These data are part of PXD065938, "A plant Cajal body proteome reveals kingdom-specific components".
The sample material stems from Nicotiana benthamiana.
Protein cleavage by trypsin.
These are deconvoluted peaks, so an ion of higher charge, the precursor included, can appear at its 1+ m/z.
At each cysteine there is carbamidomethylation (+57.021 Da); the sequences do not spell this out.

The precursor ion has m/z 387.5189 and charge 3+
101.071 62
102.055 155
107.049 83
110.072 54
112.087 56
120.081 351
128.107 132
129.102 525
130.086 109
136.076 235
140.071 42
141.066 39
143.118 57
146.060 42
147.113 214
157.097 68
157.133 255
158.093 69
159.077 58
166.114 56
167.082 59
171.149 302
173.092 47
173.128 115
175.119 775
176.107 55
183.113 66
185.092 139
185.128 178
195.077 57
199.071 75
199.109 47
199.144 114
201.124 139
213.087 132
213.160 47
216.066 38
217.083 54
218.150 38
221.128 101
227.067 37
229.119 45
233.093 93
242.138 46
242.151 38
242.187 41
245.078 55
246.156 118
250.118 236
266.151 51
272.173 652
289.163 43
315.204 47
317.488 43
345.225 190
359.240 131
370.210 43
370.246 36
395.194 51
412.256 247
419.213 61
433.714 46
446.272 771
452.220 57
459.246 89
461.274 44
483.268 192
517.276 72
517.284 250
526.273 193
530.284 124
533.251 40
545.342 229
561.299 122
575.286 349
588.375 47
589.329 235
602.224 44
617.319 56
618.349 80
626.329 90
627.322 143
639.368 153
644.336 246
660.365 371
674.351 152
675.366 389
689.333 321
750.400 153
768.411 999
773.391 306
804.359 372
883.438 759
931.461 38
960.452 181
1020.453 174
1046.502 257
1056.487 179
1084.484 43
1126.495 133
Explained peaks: {"768.411": "y7", "175.119": "y1", "883.438": "y8", "1046.502": "y9", "250.118": "a2", "136.076": "immonium Y", "483.268": "y5", "102.055": "immonium E", "639.368": "y6", "750.400": "y7-H2O", "158.093": "y1-NH3", "112.087": "immonium R-NH3", "242.138": "y5++", "433.714": "y8-NH3++", "289.163": "y3"}
ID: NYDERPPGGR, confident, 99%
PTMs: none
Mass error: -1.9 ppm
Bond coverage: 7 of 9
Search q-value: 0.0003
Stretches of unproven order: none